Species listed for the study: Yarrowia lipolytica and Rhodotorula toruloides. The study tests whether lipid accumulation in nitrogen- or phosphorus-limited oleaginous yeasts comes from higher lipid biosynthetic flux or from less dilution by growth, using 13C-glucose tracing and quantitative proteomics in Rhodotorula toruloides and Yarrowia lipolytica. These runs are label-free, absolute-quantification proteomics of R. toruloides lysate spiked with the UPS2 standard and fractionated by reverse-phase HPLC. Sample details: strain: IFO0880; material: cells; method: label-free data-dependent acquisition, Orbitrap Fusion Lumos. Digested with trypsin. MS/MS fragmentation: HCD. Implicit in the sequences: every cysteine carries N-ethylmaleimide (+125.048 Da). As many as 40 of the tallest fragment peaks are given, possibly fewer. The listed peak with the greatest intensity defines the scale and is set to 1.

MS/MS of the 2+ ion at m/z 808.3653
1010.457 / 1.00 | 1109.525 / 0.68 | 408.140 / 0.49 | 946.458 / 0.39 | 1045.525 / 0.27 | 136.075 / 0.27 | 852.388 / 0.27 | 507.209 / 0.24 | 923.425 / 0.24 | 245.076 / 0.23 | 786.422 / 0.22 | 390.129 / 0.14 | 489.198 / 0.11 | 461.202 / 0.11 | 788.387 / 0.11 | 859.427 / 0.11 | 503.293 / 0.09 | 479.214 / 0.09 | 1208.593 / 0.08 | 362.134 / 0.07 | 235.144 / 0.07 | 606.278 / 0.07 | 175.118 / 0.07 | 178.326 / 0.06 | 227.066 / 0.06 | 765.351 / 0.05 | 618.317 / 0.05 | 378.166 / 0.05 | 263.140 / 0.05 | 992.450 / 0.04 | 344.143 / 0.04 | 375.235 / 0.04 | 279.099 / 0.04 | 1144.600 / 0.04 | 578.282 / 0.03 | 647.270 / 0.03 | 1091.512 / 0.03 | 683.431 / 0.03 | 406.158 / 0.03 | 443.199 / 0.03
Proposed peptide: EDYVVSASM(ox)DQTVR 0.99
PTMs: oxidation on M9 | Theoretical neutral mass: 1614.7196 Da | Explained intensity: 90% | Bonds covered: 11 of 13 | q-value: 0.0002 | Neutral mass: 1614.716 Da
Peaks accounted for: 136.075: immonium Y | 175.118: y1 | 227.066: b2-H2O | 235.144: internal YV-CO | 245.076: b2 | 263.140: internal YV | 279.099: internal DY | 375.235: y3 | 378.166: internal DYV | 390.129: b3-H2O | 408.140: b3 | 479.214: a4 | 489.198: b4-H2O | 503.293: y4 | 507.209: b4 | 578.282: a5 | 606.278: b5 | 618.317: y5 | 765.351: y6 | 788.387: y7-CH4SO | 852.388: y7 | 859.427: y8-CH4SO | 923.425: y8 | 946.458: y9-CH4SO | 992.450: y9-H2O | 1010.457: y9 | 1045.525: y10-CH4SO | 1091.512: y10-H2O | 1109.525: y10 | 1144.600: y11-CH4SO | 1208.593: y11